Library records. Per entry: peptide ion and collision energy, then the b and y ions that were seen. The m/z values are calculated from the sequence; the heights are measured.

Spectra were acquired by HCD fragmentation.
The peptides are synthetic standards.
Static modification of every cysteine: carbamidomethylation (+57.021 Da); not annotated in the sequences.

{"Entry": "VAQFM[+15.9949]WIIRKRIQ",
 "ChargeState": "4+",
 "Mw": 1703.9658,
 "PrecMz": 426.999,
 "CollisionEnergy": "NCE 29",
 "moz": [147.076, 171.113, 299.171, 350.732, 407.275, 446.240, 463.817, 469.608, 512.294, 544.357, 556.856, 630.374, 703.908, 767.937],
 "abundance": [53, 72, 165, 31, 193, 103, 368, 20, 23, 19, 1000, 165, 419, 49],
 "ion": ["y1", "b2", "b3", "y5(2+)", "y6(2+)", "b4", "y7(2+)", "y10(3+)", "y11(3+)", "y4", "y8(2+)", "y9(2+)", "y10(2+)", "y11(2+)"]}

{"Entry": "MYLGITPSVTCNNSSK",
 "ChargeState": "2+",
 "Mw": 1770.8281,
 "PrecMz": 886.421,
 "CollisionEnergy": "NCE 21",
 "moz": [147.113, 234.145, 295.111, 321.177, 408.195, 435.220, 465.217, 547.251, 549.263, 578.301, 597.775, 654.317, 679.348, 682.827, 709.293, 739.369, 776.401, 810.341, 820.901, 863.433, 909.409, 962.502, 996.441, 1063.549, 1093.494, 1194.542, 1223.580, 1307.626, 1337.623, 1364.647, 1451.666, 1477.732, 1538.698],
 "abundance": [9, 11, 174, 13, 108, 11, 211, 59, 24, 247, 73, 8, 295, 51, 30, 333, 9, 123, 33, 5, 22, 31, 32, 11, 1000, 738, 4, 61, 7, 207, 6, 47, 4],
 "ion": ["y1", "y2", "b2", "y3", "b3", "y4", "b4", "y10(2+)", "y5", "b5", "y11(2+)", "y12(2+)", "b6", "y13(2+)", "y6", "y14(2+)", "b7", "y7", "y15(2+)", "b8", "y8", "b9", "y9", "b10", "y10", "y11", "b11", "y12", "b12", "y13", "b13", "y14", "b14"]}

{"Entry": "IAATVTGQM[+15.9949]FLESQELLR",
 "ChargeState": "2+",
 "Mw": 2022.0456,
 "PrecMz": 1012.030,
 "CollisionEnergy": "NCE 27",
 "moz": [175.119, 185.128, 256.166, 288.203, 357.213, 401.287, 456.282, 557.329, 658.388, 745.420, 784.393, 833.927, 874.463, 987.547, 1134.615, 1281.651, 1466.731, 1567.778],
 "abundance": [455, 103, 146, 429, 499, 123, 458, 143, 232, 1000, 539, 180, 928, 171, 699, 381, 753, 931],
 "ion": ["y1", "b2", "b3", "y2", "b4", "y3", "b5", "b6", "y5", "y6", "y13(2+)", "y14(2+)", "y7", "y8", "y9", "y10", "y12", "y13"]}

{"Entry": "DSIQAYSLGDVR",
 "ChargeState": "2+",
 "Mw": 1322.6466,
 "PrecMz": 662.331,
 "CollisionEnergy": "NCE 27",
 "moz": [175.119, 203.066, 274.187, 316.150, 323.680, 389.214, 405.211, 444.209, 446.236, 504.759, 515.246, 559.320, 561.301, 646.352, 678.309, 765.341, 809.415, 878.425, 880.452, 1008.511, 1121.595],
 "abundance": [66, 125, 574, 186, 3, 61, 15, 152, 362, 98, 245, 223, 64, 707, 43, 19, 923, 6, 1000, 554, 22],
 "ion": ["y1", "b2", "y2", "b3", "y6(2+)", "y3", "y7(2+)", "b4", "y4", "y9(2+)", "b5", "y5", "y10(2+)", "y6", "b6", "b7", "y7", "b8", "y8", "y9", "y10"]}

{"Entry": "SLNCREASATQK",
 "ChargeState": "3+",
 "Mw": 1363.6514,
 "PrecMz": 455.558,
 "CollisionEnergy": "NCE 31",
 "moz": [147.113, 201.123, 275.171, 376.219, 525.753, 534.288, 582.775, 605.325, 639.317],
 "abundance": [167, 144, 24, 58, 149, 78, 1000, 42, 81],
 "ion": ["y1", "b2", "y2", "y3", "y9(2+)", "y5", "y10(2+)", "y6", "y11(2+)"]}

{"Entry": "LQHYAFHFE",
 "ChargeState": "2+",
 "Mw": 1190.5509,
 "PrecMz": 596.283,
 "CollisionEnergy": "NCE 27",
 "moz": [148.060, 242.150, 295.129, 379.209, 432.188, 449.222, 475.711, 522.756, 539.741, 542.272, 579.256, 613.309, 650.293, 760.378, 813.357, 897.437, 950.416, 1078.474],
 "abundance": [23, 234, 266, 233, 144, 304, 1000, 164, 64, 47, 194, 50, 152, 86, 234, 94, 393, 7],
 "ion": ["y1", "b2", "y2", "b3", "y3", "b7(2+)", "y7(2+)", "b8(2+)", "y8(2+)", "b4", "y4", "b5", "y5", "b6", "y6", "b7", "y7", "y8"]}

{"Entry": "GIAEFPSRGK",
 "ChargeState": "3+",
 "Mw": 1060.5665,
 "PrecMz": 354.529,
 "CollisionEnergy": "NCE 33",
 "moz": [147.113, 171.113, 204.134, 242.150, 272.664, 346.198, 360.235, 410.719, 446.238, 447.267, 544.320, 691.389, 820.431],
 "abundance": [25, 77, 15, 6, 265, 87, 23, 4, 13, 171, 1000, 300, 23],
 "ion": ["y1", "b2", "y2", "b3", "y5(2+)", "y6(2+)", "y3", "y7(2+)", "y8(2+)", "y4", "y5", "y6", "y7"]}

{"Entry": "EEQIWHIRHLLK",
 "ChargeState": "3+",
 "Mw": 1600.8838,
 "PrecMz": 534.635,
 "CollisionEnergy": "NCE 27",
 "moz": [147.113, 259.092, 260.197, 333.724, 387.151, 390.266, 458.796, 500.235, 510.340, 551.835, 608.377, 615.312, 672.407, 728.396, 736.928, 779.525],
 "abundance": [303, 63, 70, 26, 43, 54, 355, 29, 39, 1000, 531, 25, 479, 114, 87, 30],
 "ion": ["y1", "b2", "y2", "y5(2+)", "b3", "y6(2+)", "y7(2+)", "b4", "y4", "y8(2+)", "y9(2+)", "b9(2+)", "y10(2+)", "b11(2+)", "y11(2+)", "y6"]}